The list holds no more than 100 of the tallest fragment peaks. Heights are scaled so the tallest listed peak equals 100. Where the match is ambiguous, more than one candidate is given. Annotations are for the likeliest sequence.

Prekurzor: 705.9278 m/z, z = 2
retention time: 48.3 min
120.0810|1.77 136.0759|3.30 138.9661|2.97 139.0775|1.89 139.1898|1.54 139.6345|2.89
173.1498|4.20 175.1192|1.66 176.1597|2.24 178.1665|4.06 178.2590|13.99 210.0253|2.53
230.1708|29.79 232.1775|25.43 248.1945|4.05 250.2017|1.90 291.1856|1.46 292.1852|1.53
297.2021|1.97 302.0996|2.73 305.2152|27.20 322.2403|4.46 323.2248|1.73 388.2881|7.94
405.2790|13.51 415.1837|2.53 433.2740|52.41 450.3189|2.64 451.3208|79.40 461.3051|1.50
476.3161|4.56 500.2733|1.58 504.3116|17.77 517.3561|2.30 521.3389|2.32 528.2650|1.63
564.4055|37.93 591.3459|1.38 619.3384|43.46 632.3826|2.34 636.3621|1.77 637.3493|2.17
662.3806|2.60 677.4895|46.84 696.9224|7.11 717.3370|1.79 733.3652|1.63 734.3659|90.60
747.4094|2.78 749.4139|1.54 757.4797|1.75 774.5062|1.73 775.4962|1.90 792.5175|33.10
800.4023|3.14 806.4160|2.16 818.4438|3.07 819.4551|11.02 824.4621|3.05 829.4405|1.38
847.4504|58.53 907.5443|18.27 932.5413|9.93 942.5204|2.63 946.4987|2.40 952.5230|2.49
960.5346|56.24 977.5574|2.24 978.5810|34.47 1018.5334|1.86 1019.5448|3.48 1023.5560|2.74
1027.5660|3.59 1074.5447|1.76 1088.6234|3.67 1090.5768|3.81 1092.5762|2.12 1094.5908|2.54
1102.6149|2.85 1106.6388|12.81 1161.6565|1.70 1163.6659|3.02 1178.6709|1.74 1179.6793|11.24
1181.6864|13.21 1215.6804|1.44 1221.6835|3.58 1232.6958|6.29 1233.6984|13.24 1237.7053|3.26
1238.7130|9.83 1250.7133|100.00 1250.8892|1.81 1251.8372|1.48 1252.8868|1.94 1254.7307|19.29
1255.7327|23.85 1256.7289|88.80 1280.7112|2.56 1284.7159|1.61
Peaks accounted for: [(451.32, "y1 +K[TMTpro]"), (564.41, "y2 +L"), (677.49, "y3 +L"), (792.52, "y4 +D"), (907.54, "y5 +D"), (978.58, "y6 +A"), (433.27, "b1 +[TMTpro]-Q"), (504.31, "b2 +A"), (619.34, "b3 +D"), (734.37, "b4 +D"), (847.45, "b5 +L"), (960.53, "b6 +L"), (774.51, "y4-H2O"), (775.50, "y4-NH3"), (717.34, "b4-NH3"), (829.44, "b5-H2O"), (942.52, "b6-H2O"), (405.28, "a1"), (476.32, "a2"), (591.35, "a3"), (819.46, "a5"), (932.54, "a6"), (696.92, "parent-H2O^2+"), (302.10, "int ADD"), (415.18, "int ADDL"), (305.22, "intact tag")]
Putative peptide: [TMTpro]-QADDLLK[TMTpro], 0.99
Monoisotopic mass: 1409.8375 Da
Protein: Dystrophin (Dmd, P11531)
Taxon: Mus musculus

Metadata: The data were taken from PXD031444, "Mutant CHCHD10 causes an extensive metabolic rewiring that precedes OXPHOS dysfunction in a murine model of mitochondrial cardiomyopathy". The sample was sourced from Mus musculus. Proteolysis was carried out with trypsin. Run on Orbitrap Fusion Lumos, fragmented with HCD.